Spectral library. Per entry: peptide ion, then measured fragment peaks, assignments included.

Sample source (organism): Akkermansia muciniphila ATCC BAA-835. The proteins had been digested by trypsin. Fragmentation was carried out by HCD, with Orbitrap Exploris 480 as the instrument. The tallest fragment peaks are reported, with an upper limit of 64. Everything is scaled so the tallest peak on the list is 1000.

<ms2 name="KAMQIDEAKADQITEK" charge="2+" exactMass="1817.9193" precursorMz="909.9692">
<masses>101.071 101.101 101.111 101.157 101.166 129.102 147.113 215.121 258.144 260.107 276.155 311.171 313.171 331.184 377.203 397.189 442.212 459.239 490.287 544.327 555.299 572.323 600.338 601.315 618.347 665.328 687.350 707.869 721.867 733.371 736.378 744.881 758.397 763.393 772.395 804.409 810.402 816.394 822.909 827.912 828.403 836.914 845.922 871.414 887.432 887.953 892.449 900.964 901.459 932.504 1003.543 1015.521 1086.567 1132.583 1201.590 1247.612 1329.661 1330.642 1360.697 1442.738 1443.720 1471.720 1488.752 1543.783</masses>
<heights>71 133 475 83 345 303 169 75 96 105 167 86 100 142 771 104 179 144 204 174 132 422 75 162 514 73 445 163 135 231 94 137 91 103 205 475 754 233 82 153 148 468 735 94 355 80 148 786 1000 324 324 250 121 365 496 853 143 80 481 351 165 87 182 82</heights>
<ion>"immonium Q" "" "" "" "" "y1-H2O" "y1" "" "y2-H2O" "int. MQ" "y2" "" "b3-H2O" "" "y3" "" "b4-NH3" "b4" "y4" "a5" "b5-NH3" "b5" "y5-H2O" "y5-NH3" "y5" "b12 2+" "b6" "" "b13 2+" "y6" "" "y13 2+" "" "b14-H2O 2+" "b14 2+" "y7" "y14 2+" "b7" "" "b15-H2O 2+" "b15-NH3 2+" "b15 2+" "y15 2+" "" "b8" "" "" "parent-H2O 2+" "parent-NH3 2+" "y8" "y9" "b9" "b10" "y10" "b11" "y11" "" "" "y12" "b13" "" "y13-NH3" "y13" "b14"</ion>
</ms2>
Reliability: 99%

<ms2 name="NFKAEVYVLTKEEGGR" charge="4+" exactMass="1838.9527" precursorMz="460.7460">
<masses>120.081 129.102 130.065 132.081 136.076 159.091 170.060 175.119 185.165 187.088 187.144 200.143 213.160 215.139 230.151 234.123 235.145 255.150 262.119 263.140 272.176 283.144 289.162 300.170 329.177 329.663 338.174 373.189 379.694 388.698 390.214 409.219 418.204 428.249 436.236 438.741 444.225 445.240 452.737 485.769 493.279 494.774 523.263 527.288 547.247 567.299 573.265 576.306 585.303 590.295 605.308 622.331 625.840 632.314 639.368 661.366 675.343 689.360 725.879 735.416 776.389 790.412 852.432 889.475</masses>
<heights>41 317 25 42 833 167 157 28 121 25 46 36 74 45 69 65 188 96 37 90 453 46 106 88 36 52 247 61 44 428 26 27 174 59 104 27 79 775 243 80 25 422 177 34 466 28 76 208 45 208 34 1000 36 28 38 34 265 260 60 350 344 59 106 149</heights>
<ion>"immonium F" "" "" "" "immonium Y" "" "" "y1" "int. VL-CO" "" "int. LT-CO" "" "int. VL" "int. LT" "int. TK" "a2" "int. VY-CO" "" "b2" "int. VY" "" "" "y3" "" "" "y6-NH3 2+" "y6 2+" "b3-NH3" "y7-H2O 2+" "y7 2+" "b3" "" "y4" "int. KAEV" "y8-H2O 2+" "" "b4-NH3" "y8 2+" "" "y9-H2O 2+" "" "y9 2+" "" "" "y5" "y10-H2O 2+" "b5-NH3" "y10 2+" "" "b5" "" "" "y11 2+" "" "" "a6" "y6" "b6" "y13 2+" "" "y7" "" "b7" "y8"</ion>
</ms2>
Reliability: 99%

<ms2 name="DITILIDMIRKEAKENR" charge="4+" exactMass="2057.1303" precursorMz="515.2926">
<masses>101.071 102.055 115.087 129.102 141.102 156.102 159.092 175.119 183.113 187.144 197.128 199.180 201.123 211.108 215.139 227.175 229.118 255.643 289.162 309.172 312.155 328.222 330.166 342.200 425.238 425.573 460.312 463.254 463.914 496.285 501.607 510.278 510.788 511.041 539.304 572.337 573.402 576.998 577.332 605.350 608.786 609.375 610.370 610.680 617.336 637.329 637.852 669.370 673.306 686.854 695.367 701.357 718.389 722.448 729.406 743.397 751.909 797.415 799.445 799.936 801.514 808.451 851.492 865.002</masses>
<heights>32 23 19 57 36 33 20 22 50 574 22 150 1000 19 238 65 173 19 63 31 51 59 60 22 28 32 57 18 29 24 93 48 30 30 238 41 55 44 73 20 24 50 23 83 33 21 177 24 24 47 541 26 62 23 20 32 554 43 18 62 55 975 39 27</heights>
<ion>"" "immonium E" "" "" "" "" "" "y1" "" "int. IT-CO" "int. IT-H2O" "int. IL-CO" "a2" "b2-H2O" "int. IT" "int. IL" "b2" "" "y2" "y5 2+" "b3-H2O" "int. ITI" "b3" "int. LID" "b4-H2O" "y10 3+" "" "" "y11 3+" "" "y12 3+" "" "parent-H2O 4+" "parent-H2O 4+ isotope" "y13 3+" "y9 2+" "" "y14 3+" "y14 3+ isotope" "" "" "" "" "y15 3+" "y5" "" "y10 2+" "" "" "y11-NH3 2+" "y11 2+" "" "" "" "" "y12-NH3 2+" "y12 2+" "" "y13-H2O 2+" "y13-NH3 2+" "" "y13 2+" "" ""</ion>
</ms2>
Reliability: 99%

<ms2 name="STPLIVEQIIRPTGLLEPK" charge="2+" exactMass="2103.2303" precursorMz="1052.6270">
<masses>101.072 110.072 116.963 117.018 120.081 129.102 136.077 147.114 173.092 175.120 183.150 201.125 211.146 226.157 240.136 244.166 286.178 324.228 355.198 399.224 432.194 453.284 512.317 611.353 612.311 718.380 796.978 846.434 854.505 861.444 947.483 949.480 958.584 981.534 1003.546 1010.597 1024.563 1031.555 1034.547 1038.533 1043.573 1044.105 1044.536 1046.546 1046.890 1100.580 1123.673 1165.617 1193.631 1206.116 1206.618 1236.795 1250.738 1251.759 1291.169 1305.669 1349.771 1364.817 1365.743 1384.711 1493.875 1551.808 1592.932 1861.090</masses>
<heights>84 207 115 107 184 543 124 87 190 115 89 123 132 111 88 1000 90 139 174 264 79 79 139 98 91 84 85 110 201 85 226 78 682 97 89 166 87 85 118 80 162 148 115 199 90 106 152 77 99 151 437 91 334 110 79 87 100 133 112 94 169 94 230 348</heights>
<ion>"immonium Q" "" "" "" "" "y1-H2O" "" "y1" "" "" "int. PL-CO" "" "int. PL" "y2-H2O" "" "y2" "" "int. PLI" "y3-H2O" "b4" "" "" "b5" "" "" "" "y14 2+" "" "y8" "" "" "" "y17 2+" "" "" "y9" "" "" "" "" "" "parent-NH3 2+" "" "" "" "" "y10" "" "" "" "" "" "b11" "" "" "" "" "y12" "" "" "y13" "" "y14" "b17"</ion>
</ms2>
Reliability: 99%